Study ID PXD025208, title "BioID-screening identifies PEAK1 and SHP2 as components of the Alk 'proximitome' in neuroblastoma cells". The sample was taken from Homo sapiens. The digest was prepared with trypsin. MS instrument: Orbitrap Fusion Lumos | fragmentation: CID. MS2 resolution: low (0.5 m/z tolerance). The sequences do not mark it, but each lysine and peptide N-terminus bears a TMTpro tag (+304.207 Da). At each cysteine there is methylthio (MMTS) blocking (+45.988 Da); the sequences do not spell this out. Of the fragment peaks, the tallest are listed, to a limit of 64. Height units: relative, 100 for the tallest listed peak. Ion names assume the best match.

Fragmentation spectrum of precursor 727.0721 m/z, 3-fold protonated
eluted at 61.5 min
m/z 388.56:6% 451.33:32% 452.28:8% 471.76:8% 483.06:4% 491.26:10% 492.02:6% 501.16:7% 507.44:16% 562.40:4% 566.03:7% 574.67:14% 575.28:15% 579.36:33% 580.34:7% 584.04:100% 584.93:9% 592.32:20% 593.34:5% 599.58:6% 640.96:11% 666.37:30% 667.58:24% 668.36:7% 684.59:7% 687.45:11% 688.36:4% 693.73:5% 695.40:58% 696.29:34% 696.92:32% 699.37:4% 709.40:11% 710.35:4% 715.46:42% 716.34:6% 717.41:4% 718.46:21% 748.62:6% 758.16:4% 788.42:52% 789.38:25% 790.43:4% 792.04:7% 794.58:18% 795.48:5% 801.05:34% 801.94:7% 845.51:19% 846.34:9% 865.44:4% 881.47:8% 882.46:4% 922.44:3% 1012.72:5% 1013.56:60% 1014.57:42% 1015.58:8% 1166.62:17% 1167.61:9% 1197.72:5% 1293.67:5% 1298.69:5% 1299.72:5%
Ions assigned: 451.33 y1 +K, 579.36 y2 +Q, 666.37 y3 +S, 881.47 y5 +SQ, 1166.62 y8 +PST, 584.04 y8++, 491.26 b1 +W, 592.32 b2 +T, 788.42 b4 +PV, 845.51 b5 +G, 1013.56 b7 +PA, 507.44 b7++, 1197.72 b9 +PS, 1298.69 b10 +T, 801.05 b13++ +SQS, 562.40 y2-NH3, 687.45 y11-H2O++, 640.96 b10-H2O++, 792.04 b13-H2O++, 794.58 y13++ or y4, 452.28 y1 iso1, 580.34 y2 iso1, 593.34 b2 iso1, 789.38 b4 iso1, 846.34 b5 iso1, 882.46 y5 iso1, 1014.57 b7 iso1, 1167.61 y8 iso1
Peptide matches:
1. WTPVGPAPSTSQSQK (prob. 0.99)
Formula: C85[13C]14H157N21[15N]4O29; Mass error: +0.7 ppm; Explained intensity: 60%; Bonds covered: 10 of 14; From protein: AF4/FMR2 family member 4 (AFF4, Q9UHB7); Residues: 108-122; Species: Homo sapiens